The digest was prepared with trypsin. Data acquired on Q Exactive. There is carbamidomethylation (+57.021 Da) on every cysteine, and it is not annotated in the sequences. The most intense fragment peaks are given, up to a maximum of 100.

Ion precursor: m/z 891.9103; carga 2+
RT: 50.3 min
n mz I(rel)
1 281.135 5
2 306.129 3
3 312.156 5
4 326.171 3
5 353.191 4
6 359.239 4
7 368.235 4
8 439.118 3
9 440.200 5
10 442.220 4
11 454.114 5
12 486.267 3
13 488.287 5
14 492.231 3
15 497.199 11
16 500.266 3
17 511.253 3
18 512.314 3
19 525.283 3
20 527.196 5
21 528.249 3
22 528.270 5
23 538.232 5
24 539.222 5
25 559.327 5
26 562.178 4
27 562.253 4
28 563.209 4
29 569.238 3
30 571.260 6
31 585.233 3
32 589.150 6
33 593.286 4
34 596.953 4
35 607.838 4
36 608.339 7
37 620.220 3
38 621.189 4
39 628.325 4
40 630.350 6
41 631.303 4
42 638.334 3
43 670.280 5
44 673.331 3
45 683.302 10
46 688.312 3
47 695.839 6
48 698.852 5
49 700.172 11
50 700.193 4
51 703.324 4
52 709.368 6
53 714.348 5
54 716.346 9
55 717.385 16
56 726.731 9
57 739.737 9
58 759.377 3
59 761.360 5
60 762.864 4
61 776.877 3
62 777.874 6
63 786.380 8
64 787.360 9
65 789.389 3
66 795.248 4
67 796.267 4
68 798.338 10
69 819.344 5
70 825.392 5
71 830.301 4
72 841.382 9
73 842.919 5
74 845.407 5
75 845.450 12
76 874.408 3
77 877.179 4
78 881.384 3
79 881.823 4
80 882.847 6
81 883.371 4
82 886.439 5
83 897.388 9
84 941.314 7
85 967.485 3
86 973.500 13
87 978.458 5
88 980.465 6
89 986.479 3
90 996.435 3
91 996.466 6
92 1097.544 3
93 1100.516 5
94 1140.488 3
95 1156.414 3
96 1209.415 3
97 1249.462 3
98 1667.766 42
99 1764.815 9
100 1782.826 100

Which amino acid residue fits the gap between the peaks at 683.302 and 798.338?
For a gap of 115.036, the match is aspartate (D), with residue mass 115.027.

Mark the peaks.
mz,ion
1782.826,prec
1667.766,b15
497.199,y4
683.302,y6
798.338,y7
897.388,y8
841.382,y15++
787.360,b7
996.466,y9
528.270,b5
670.280,b6-H2O
825.392,b15-H2O++
978.458,y9-H2O
1100.516,b10
886.439,b8
440.200,y8-H2O++
967.485,b9-H2O
326.171,internal PEV
759.377,a7
776.877,b14++

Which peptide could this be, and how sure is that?
  TPEVTCVVVDVSHEDP 0.99

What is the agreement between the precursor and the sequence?
Error in ppm: -4.6 (calculated m/z 891.9144).

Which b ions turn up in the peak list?
b5, b7, b8, b10, b14 and b15.

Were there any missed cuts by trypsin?
No missed sites.